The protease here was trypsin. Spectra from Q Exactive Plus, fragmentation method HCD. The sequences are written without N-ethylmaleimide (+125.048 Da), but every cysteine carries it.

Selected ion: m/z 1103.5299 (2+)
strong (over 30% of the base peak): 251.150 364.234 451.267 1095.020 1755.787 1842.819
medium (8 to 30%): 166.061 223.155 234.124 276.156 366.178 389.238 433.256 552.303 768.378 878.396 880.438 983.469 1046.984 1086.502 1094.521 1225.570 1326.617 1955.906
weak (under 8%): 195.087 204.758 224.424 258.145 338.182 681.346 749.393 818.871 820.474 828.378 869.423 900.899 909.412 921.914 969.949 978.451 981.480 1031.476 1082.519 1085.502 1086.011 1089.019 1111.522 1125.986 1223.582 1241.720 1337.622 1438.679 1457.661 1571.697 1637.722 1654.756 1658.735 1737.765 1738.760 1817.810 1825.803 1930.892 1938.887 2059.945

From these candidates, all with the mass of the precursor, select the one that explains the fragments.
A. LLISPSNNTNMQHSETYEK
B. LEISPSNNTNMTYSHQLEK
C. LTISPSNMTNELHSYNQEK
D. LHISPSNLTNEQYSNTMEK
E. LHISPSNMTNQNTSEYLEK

Chosen: E (LHISPSNMTNQNTSEYLEK).

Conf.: almost certain
Interpreted peaks:
  251.150 b2
  364.234 b3
  1755.787 y15
  1842.819 y16
  451.267 b4
  1095.020 parent-17^2+
  1955.906 y17
  1094.521 parent-18^2+
  1046.984 y18^2+
  552.303 y4
  1326.617 y11
  878.396 y15^2+
  276.156 y2
  1225.570 y10
  433.256 b4-18
  223.155 a2
  389.238 y3
  768.378 y6
  880.438 b8
  983.469 y8
  258.145 y2-18
  1817.810 b16
  1654.756 b15
  921.914 y16^2+
  1457.661 y12
  1738.760 y15-17
  749.393 b7
  338.182 int. HIS
  978.451 y17^2+
  1223.582 b11
  1930.892 b17
  1658.735 y14
  909.412 b16^2+
  869.423 y7
  1938.887 y17-17
  1111.522 y9
  1825.803 y16-17
  900.899 b16-17^2+
  818.871 b15-18^2+
  681.346 y5
  1337.622 b12
  969.949 y17-17^2+
  981.480 b9
  1438.679 b13
  1571.697 y13
  2059.945 b18
  1637.722 b15-17
  1737.765 y15-18